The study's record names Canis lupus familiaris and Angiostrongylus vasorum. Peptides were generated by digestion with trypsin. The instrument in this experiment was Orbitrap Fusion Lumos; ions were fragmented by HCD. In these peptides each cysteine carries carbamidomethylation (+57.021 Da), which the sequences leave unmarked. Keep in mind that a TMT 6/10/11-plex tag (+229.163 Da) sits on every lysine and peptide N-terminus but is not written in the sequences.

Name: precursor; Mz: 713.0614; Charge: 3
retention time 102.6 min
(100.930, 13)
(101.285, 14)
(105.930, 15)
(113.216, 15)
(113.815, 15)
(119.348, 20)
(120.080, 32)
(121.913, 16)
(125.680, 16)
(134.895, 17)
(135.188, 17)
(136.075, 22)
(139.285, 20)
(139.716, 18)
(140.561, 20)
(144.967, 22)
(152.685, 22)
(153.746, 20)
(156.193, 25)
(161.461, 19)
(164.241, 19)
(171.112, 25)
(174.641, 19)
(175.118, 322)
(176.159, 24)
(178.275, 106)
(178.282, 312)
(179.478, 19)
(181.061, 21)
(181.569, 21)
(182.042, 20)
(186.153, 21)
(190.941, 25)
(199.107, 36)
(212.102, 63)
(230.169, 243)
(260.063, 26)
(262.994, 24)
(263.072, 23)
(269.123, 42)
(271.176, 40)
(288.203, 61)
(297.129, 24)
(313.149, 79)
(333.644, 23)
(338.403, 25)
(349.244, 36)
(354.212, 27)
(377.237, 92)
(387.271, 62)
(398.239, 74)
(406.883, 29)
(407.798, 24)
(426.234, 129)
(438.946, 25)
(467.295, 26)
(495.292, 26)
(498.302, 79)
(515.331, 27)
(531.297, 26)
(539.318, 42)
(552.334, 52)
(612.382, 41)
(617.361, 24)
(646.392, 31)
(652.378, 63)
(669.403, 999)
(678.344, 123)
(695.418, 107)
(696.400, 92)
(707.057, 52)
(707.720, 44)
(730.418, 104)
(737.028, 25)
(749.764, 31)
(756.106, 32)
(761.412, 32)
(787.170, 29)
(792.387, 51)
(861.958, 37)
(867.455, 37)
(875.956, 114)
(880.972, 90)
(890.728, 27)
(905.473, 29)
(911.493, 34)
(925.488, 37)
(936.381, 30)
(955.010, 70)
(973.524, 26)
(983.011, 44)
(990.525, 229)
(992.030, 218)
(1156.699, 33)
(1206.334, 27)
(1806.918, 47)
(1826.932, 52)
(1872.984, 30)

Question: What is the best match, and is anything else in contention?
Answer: FWDNLEKETEVLR - 99%

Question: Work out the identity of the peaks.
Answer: 120.08 (imm F), 175.12 (y1), 230.17 (whole tag), 271.18 (y2-NH3), 288.20 (y2), 349.24 (a1), 377.24 (b1), 387.27 (y3), 498.30 (y4-H2O), 552.33 (y7++), 617.36 (y5), 678.34 (b3), 707.06 (precursor-H2O+++), 730.42 (y10++), 792.39 (b4), 875.96 (b10++), 880.97 (y12++), 905.47 (b5), 925.49 (b11++), 973.52 (b12-NH3++)

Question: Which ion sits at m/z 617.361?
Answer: m/z 617.361 is due to y5, that is, the last 5 residues (TEVLR), charge 1+.

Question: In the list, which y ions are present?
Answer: y1, y2, y3, y5, y7, y10 and y12.

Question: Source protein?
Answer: Apolipoprotein A-I (APOA1, P02648, Canis lupus), residues 94 to 106.